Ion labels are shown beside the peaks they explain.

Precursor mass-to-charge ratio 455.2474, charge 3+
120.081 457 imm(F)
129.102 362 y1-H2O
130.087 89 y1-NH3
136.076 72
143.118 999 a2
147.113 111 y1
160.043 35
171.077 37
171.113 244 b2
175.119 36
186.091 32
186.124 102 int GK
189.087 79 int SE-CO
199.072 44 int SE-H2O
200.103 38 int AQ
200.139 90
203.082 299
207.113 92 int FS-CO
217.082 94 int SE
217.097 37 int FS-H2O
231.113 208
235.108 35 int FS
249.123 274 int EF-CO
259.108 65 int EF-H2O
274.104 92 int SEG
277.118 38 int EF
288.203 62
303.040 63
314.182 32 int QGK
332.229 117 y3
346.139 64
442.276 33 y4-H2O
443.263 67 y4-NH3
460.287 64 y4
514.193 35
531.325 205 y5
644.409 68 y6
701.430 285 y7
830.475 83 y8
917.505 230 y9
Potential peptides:
#1 GLEFSEGLAQGKK (prob. 99%)
Molecular formula: C60H98N16O20
Error: +4.4 ppm
Share of listed intensity explained: 81%
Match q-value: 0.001
Protein's organism: Homo sapiens
Observed mass: 1362.720 Da
Stretches of unproven order: G1-L2, E3-F4, G11-K12

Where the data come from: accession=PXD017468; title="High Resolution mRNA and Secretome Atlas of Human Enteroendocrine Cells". Sample source (organism): Homo sapiens. Human gut organoids were induced to form enteroendocrine cells by transient NEUROG3 expression to map the hormones and peptides these cells secrete. Conditioned media from forskolin-stimulated organoids were split by a 10 kDa filter, and the endogenous peptide filtrate was analysed by LC-MS. Ileal enteroendocrine organoid secretomes are compared with control organoids in triplicate. Sample conditions: material: organoid conditioned medium; treatment: forskolin; dose: 10 µM; time: 24 h secretion after 5 days differentiation; extract: 10 kDa filtrate, endogenous peptides. The sample was digested using trypsin. Instrument used: Q Exactive HF. Fragmentation used: HCD.